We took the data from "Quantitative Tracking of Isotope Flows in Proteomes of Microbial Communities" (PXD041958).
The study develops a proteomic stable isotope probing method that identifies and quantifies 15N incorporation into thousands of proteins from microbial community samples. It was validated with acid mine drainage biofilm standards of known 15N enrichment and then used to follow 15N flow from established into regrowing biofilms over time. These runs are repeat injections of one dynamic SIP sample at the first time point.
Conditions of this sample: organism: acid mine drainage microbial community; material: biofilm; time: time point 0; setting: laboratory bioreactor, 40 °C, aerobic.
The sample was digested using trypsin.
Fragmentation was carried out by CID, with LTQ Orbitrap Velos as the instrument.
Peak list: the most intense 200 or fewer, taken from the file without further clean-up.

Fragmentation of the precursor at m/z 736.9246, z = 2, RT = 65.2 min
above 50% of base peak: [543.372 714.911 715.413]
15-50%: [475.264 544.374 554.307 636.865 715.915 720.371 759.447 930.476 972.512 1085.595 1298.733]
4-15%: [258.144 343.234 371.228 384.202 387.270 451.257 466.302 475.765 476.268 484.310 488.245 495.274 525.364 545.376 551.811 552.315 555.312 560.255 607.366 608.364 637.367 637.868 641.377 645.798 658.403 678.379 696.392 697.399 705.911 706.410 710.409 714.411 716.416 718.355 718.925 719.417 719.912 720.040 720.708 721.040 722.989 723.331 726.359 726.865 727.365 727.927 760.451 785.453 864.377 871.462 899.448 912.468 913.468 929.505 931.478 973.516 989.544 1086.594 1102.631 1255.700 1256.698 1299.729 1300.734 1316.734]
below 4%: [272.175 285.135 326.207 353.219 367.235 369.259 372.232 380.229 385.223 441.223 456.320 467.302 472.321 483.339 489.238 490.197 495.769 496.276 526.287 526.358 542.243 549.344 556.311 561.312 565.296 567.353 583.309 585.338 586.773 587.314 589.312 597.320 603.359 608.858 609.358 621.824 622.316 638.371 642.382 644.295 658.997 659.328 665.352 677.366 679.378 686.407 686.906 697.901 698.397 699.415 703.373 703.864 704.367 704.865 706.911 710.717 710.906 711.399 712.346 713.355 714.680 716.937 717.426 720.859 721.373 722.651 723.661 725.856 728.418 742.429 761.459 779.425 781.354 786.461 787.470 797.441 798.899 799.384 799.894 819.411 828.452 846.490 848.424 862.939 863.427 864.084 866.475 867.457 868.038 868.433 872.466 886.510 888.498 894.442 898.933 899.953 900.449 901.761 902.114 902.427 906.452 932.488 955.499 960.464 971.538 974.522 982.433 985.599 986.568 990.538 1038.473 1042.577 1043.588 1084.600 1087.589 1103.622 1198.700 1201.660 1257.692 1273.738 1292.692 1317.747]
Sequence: TVGIITETDIVRR (prob. 65%); alternatively TVGIITETDLVRR (prob. 30%)
Measured neutral mass: 1471.835 Da
Ions assigned (top candidate): 258.144 = b3+ | 343.234 = a4+ | 353.219 = b4-H2O+ | 369.259 = IVR internal | 371.228 = b4+ | 372.232 = b4+ 13C | 380.229 = y6++ | 456.320 = a5+ | 466.302 = b5-H2O+ | 467.302 = b5-H2O+ 13C | 484.310 = b5+ | 495.274 = y8++ | 525.364 = y4-H2O+ | 543.372 = y4+ | 544.374 = y4+ 13C | 545.376 = y4+ 13C2 | 551.811 = y9++ | 552.315 = y9++ 13C | 567.353 = b6-H2O+ | 636.865 = y11++ | 637.367 = y11++ 13C | 637.868 = y11++ 13C2 | 638.371 = y11++ 13C3 | 641.377 = y5-NH3+ | 642.382 = y5-NH3+ 13C | 658.403 = y5+ | 686.407 = y12++ | 686.906 = y12++ 13C | 696.392 = b7-H2O+ | 714.411 = b7+ | 727.927 = precursor-H2O++ | 728.418 = precursor-NH3++ | 742.429 = y6-NH3+ | 759.447 = y6+ | 760.451 = y6+ 13C | 761.459 = y6+ 13C2 | 797.441 = b8-H2O+ | 871.462 = y7-NH3+ | 872.466 = y7-NH3+ 13C | 888.498 = y7+ | 912.468 = b9-H2O+ | 913.468 = b9-H2O+ 13C | 930.476 = b9+ | 931.478 = b9+ 13C | 932.488 = b9+ 13C2 | 971.538 = y8-H2O+ | 972.512 = y8-NH3+ | 973.516 = y8-NH3+ 13C | 974.522 = y8-NH3+ 13C2 | 989.544 = y8+ | 1084.600 = y9-H2O+ | 1085.595 = y9-NH3+ | 1086.594 = y9-NH3+ 13C | 1087.589 = y9-NH3+ 13C2 | 1102.631 = y9+ | 1198.700 = y10-NH3+ | 1255.700 = y11-NH3+ | 1256.698 = y11-NH3+ 13C | 1257.692 = y11-NH3+ 13C2 | 1298.733 = b12+ | 1299.729 = b12+ 13C | 1300.734 = b12+ 13C2